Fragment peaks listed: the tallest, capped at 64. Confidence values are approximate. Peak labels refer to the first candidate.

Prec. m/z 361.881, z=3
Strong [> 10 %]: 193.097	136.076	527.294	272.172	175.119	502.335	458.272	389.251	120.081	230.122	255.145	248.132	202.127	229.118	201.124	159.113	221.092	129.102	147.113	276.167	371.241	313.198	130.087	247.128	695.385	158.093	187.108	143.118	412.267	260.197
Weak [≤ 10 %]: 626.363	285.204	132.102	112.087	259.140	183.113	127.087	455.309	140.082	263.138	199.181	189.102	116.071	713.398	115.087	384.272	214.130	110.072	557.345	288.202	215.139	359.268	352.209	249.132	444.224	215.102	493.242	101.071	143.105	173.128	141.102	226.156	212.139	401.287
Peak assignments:
527.294	b4
272.172	y2
175.119	y1
458.272	y4
255.145	y2-NH3
371.241	y3
313.198	b2
695.385	b6-H2O
158.093	y1-NH3
412.267	b3
626.363	b5
285.204	a2
112.087	immonium R-NH3
713.398	b6
384.272	a3
214.130	b1
557.345	y5
Likeliest peptide: [+57.0215]-RVVDVSVPR (confidence 80%)
Precursor neutral mass: 1082.621 Da

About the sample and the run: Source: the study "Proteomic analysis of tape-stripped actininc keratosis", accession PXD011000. The sample originates from Homo sapiens. Sample conditions: material: skin stratum corneum (tape strip); clinical group: actinic keratosis lesion. Proteins were cut into peptides with trypsin. Fragmentation: HCD; instrument: Q Exactive.